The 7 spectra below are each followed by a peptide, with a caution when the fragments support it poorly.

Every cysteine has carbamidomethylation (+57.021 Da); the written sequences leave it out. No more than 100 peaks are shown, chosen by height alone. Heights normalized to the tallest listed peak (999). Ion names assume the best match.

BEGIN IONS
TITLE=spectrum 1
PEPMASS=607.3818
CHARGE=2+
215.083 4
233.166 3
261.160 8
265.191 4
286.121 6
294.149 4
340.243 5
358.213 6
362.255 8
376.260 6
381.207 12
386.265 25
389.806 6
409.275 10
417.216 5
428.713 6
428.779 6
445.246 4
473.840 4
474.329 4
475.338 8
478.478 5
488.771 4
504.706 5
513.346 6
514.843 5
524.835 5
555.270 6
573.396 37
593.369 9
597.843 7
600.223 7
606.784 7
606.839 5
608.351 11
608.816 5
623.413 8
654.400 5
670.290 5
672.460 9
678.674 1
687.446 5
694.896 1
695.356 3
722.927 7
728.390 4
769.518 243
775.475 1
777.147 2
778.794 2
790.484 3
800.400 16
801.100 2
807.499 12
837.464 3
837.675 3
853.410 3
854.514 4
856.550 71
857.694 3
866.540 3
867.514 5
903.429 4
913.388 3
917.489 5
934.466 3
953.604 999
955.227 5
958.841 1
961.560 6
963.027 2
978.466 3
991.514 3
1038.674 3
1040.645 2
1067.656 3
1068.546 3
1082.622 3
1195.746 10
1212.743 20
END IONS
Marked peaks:
- a2, 233.166
- b2, 261.160
- b3, 358.213
- y7(2+), 428.779
- b4, 445.246
- y3, 474.329
- y9-18(2+), 524.835
- y4, 573.396
- int. PSPVVI, 593.369
- int. PVVIK[hydroxyisobutyryl], 623.413
- y5, 672.460
- y6, 769.518
- y7, 856.550
- y8, 953.604
- b9, 1067.656
Top hit: FLPSPVVIK[hydroxyisobutyryl]K (0.35)

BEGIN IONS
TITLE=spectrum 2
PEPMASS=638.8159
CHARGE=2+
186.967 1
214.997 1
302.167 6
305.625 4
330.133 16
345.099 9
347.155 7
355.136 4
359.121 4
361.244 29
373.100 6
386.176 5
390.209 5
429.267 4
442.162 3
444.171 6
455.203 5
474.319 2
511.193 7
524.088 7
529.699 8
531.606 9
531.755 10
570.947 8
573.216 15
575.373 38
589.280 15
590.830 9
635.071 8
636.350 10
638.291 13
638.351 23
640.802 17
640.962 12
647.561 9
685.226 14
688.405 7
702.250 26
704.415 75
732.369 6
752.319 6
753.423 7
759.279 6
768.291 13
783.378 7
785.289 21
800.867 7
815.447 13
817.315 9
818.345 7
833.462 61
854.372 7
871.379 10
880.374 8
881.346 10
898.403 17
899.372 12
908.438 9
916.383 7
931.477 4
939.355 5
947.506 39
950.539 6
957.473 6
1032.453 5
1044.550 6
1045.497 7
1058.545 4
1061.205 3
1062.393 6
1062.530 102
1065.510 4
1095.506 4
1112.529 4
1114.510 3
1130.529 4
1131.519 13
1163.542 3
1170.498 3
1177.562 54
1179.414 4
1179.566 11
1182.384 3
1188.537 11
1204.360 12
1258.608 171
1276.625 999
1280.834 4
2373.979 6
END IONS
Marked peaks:
- b3, 330.133
- int. DNE, 359.121
- y2, 361.244
- int. TIK[hydroxyisobutyryl], 429.267
- b4, 444.171
- y3, 474.319
- b5, 573.216
- y4, 575.373
- y9(2+), 589.280
- b6-17, 685.226
- b6, 702.250
- y5, 704.415
- b7-18, 785.289
- y6-18, 815.447
- y6, 833.462
- b8-17, 899.372
- b8, 916.383
- y7, 947.506
- y8-17, 1045.497
- y8, 1062.530
- b9-18, 1112.529
- b9, 1130.529
- y9, 1177.562
- precursor, 1276.625
Top hit: VDDNEETIK[hydroxyisobutyryl]K (0.90)
Mods: hydroxyisobutyrylation on K9; Calculated monoisotopic mass: 1275.6194 Da; Bond coverage: 9 of 9

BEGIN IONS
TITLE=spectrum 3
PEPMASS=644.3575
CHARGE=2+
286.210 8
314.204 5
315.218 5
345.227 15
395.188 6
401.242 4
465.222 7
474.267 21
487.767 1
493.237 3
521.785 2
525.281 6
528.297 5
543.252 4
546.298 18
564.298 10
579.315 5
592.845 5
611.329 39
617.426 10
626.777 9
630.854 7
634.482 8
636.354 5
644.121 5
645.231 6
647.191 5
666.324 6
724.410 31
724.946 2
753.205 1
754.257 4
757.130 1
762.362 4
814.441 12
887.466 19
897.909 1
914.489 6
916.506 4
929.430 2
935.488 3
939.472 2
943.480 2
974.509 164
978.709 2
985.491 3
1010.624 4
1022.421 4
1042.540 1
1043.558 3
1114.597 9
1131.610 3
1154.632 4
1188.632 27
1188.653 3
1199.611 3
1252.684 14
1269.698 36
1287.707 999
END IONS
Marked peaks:
- a2, 286.210
- b2, 314.204
- y3, 345.227
- b3, 401.242
- y4, 474.267
- b8(2+), 521.785
- int. YIHE, 543.252
- b4-18, 546.298
- b4, 564.298
- y5, 611.329
- y6, 724.410
- b6, 814.441
- y7, 887.466
- b7, 943.480
- y8, 974.509
- b8, 1042.540
- y9, 1188.632
- precursor, 1287.707
Top hit: VK[hydroxyisobutyryl]SYIHEVAR (0.90)
Mods: hydroxyisobutyrylation on K2; Calculated monoisotopic mass: 1286.6983 Da; Bond coverage: 8 of 9

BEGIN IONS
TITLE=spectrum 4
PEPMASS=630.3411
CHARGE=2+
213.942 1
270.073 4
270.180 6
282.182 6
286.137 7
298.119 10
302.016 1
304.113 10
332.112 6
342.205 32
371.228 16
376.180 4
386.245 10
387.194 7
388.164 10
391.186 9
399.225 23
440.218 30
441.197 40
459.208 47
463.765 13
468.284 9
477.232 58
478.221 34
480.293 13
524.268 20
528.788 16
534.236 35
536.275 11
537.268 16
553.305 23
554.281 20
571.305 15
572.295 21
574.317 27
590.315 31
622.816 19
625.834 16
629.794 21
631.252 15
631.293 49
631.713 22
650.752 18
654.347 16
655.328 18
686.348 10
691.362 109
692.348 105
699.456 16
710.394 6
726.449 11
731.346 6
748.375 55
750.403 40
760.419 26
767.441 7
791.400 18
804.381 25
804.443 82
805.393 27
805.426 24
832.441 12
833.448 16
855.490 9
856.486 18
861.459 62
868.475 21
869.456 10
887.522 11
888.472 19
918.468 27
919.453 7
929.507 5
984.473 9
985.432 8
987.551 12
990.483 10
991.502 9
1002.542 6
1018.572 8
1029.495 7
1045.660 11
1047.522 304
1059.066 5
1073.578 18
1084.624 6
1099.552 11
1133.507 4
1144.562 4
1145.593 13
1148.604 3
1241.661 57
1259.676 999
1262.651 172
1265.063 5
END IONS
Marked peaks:
- b3, 270.180
- a4, 371.228
- y3-18, 387.194
- b4, 399.225
- y8(2+), 524.268
- y4, 534.236
- b6, 726.449
- y5-17, 731.346
- y5, 748.375
- b7, 855.490
- y6, 861.459
- y8, 1047.522
- precursor, 1259.676
Top hit: LVGEIK[hydroxyisobutyryl]EEEK (0.35)

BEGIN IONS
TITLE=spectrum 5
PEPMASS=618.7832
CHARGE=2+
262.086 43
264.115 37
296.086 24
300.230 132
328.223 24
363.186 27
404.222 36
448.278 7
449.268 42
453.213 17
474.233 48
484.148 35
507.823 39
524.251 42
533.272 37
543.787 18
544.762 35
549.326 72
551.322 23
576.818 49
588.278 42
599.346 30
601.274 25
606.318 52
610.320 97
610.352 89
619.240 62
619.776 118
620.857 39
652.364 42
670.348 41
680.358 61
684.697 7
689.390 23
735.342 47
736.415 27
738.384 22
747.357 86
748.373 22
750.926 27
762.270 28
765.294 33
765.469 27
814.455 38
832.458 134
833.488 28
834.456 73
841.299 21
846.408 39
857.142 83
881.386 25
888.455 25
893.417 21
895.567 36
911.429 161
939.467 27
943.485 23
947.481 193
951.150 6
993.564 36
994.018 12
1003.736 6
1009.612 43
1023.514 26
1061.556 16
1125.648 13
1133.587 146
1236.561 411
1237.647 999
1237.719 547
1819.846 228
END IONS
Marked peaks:
- a2, 262.086
- y3, 448.278
- b4-18, 484.148
- y4, 549.326
- y6-18, 814.455
- y6, 832.458
- y7, 947.481
- precursor, 1236.561
Top hit: ECDPWTSK[hydroxyisobutyryl]K (0.35)

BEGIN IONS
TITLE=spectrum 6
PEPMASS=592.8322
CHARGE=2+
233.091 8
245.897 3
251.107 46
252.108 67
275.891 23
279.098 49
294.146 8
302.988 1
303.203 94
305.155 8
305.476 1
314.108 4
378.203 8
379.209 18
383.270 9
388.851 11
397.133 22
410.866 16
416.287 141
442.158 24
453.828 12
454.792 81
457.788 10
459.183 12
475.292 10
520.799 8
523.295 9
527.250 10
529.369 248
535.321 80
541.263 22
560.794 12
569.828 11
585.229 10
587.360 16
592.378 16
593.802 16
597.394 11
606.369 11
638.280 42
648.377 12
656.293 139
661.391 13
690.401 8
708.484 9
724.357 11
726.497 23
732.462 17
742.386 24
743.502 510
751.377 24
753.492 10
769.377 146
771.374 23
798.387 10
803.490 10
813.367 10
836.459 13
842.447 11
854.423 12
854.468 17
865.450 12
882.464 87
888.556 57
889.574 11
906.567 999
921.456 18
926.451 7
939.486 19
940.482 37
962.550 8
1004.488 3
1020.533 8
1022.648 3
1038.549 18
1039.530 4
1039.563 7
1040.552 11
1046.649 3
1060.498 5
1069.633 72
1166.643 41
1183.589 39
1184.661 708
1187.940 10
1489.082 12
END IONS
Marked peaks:
- a2, 251.107
- b2, 279.098
- y3, 303.203
- int. YK[hydroxyisobutyryl], 378.203
- y4, 416.287
- b3, 442.158
- y5, 529.369
- y8(2+), 535.321
- int. YYK[hydroxyisobutyryl], 541.263
- b4-18, 638.280
- b4, 656.293
- y6, 743.502
- b5, 769.377
- a6, 854.468
- b6, 882.464
- y7, 906.567
- b7, 939.486
- b8-18, 1020.533
- b8, 1038.549
- y8, 1069.633
- precursor, 1184.661
Top hit: DYYK[hydroxyisobutyryl]ILGVK (0.90)
Mods: hydroxyisobutyrylation on K4; Calculated monoisotopic mass: 1183.6489 Da; Bond coverage: 8 of 8

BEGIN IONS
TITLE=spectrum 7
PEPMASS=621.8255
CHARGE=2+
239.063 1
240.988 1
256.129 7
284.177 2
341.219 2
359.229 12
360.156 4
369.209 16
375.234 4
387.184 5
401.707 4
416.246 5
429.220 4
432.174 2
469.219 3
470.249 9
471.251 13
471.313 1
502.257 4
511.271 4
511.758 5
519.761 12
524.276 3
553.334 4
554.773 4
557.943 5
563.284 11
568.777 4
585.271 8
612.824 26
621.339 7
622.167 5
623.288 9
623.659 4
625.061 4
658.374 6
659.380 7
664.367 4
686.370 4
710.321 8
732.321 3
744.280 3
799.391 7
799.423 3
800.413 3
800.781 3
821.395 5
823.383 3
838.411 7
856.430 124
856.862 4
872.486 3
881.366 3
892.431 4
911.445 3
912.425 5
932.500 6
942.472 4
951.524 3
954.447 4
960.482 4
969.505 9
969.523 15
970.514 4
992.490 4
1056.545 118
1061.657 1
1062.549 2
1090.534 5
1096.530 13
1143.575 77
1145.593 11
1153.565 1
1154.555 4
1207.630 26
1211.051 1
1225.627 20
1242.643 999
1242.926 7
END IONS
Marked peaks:
- b3-18, 256.129
- b4-18, 369.209
- int. GK[hydroxyisobutyryl]D, 387.184
- y3, 470.249
- y9-18(2+), 563.284
- y4, 585.271
- precursor-18(2+), 612.824
- b6, 658.374
- y6-18, 838.411
- y6, 856.430
- y7, 969.505
- y7+i, 970.514
- y8, 1056.545
- b9, 1096.530
- y9, 1143.575
- precursor, 1242.643
Top hit: VSSLGK[hydroxyisobutyryl]DWHK (0.80)

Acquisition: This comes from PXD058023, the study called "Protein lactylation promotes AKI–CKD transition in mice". Organism: Mus musculus. Enzyme: trypsin. The spectra were recorded on timsTOF Pro. Fragments with a clear isotope pattern were recalculated as singly charged ions.